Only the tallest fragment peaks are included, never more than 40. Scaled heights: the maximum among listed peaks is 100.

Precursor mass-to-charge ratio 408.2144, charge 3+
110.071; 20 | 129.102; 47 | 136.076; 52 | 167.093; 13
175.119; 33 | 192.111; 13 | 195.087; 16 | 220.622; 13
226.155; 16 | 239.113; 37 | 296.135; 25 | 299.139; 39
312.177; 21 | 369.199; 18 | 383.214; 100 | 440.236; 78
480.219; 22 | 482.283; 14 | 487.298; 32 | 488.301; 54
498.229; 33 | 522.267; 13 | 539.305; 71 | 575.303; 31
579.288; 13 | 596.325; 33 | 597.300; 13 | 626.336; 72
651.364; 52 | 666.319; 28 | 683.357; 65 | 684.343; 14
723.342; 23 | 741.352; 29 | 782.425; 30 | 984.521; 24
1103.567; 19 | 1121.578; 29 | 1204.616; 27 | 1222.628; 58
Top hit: not identified

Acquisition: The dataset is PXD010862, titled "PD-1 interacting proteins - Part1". The sample analysed here came from Mus musculus. Sample details: material: CD4+ effector T cells; extract: Strep-Tactin affinity purification of PD-1 complexes. Digestion enzyme: trypsin. Which instrument? Orbitrap Fusion Lumos. Charge deconvolution was applied to those fragments whose charge was readable.